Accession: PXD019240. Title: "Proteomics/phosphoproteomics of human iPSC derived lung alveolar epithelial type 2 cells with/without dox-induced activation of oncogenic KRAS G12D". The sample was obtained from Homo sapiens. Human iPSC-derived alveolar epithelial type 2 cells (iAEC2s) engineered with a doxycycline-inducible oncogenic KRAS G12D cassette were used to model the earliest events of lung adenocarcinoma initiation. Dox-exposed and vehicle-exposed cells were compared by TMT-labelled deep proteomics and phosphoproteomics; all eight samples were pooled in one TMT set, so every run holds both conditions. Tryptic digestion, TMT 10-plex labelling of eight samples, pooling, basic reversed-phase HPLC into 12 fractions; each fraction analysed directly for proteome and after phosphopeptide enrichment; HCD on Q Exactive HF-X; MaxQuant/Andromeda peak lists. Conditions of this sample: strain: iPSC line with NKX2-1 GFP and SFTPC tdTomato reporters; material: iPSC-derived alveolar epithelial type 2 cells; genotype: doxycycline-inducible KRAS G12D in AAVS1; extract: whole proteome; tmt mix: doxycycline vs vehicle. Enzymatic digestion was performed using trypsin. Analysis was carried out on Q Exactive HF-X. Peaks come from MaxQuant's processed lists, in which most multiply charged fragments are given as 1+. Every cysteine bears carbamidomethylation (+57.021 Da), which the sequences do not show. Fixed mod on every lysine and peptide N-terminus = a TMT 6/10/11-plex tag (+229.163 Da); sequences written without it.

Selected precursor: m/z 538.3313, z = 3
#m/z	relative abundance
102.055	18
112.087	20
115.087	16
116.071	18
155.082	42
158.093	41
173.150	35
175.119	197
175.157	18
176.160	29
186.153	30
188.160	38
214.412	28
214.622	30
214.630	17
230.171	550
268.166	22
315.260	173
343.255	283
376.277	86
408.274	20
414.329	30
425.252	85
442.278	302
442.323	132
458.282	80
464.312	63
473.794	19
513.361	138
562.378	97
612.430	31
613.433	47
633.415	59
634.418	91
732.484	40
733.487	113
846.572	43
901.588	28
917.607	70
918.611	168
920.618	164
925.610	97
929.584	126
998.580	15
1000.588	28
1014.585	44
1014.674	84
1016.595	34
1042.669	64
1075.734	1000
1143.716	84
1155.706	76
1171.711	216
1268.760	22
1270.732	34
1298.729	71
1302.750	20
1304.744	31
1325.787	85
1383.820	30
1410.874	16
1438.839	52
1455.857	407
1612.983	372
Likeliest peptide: IDKNLEPGLR (99%)
Modifications: only the fixed ones
Monoisotopic mass: 1611.9714 Da
Error: +0.4 ppm
Matched intensity: 46%
Cleavages seen: 9 of 9
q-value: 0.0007
Organism: Homo sapiens
Order taken from the database: none
Fragment ions:
whole tag: 230.171
p: 1612.983
y4: 442.278
b1: 343.255
b6: 1171.711
y1: 175.119
a1: 315.260
b4: 929.584
y4-NH3: 425.252
b8: 1325.787
a6: 1143.716
a5: 1014.674
b2: 458.282
y8: 1155.706
b5: 1042.669
y1-NH3: 158.093
y9: 1270.732
a4: 901.588
b7: 1268.760
PGL internal: 268.166
b3^2+: 408.274
immonium R-NH3: 112.087
immonium E: 102.055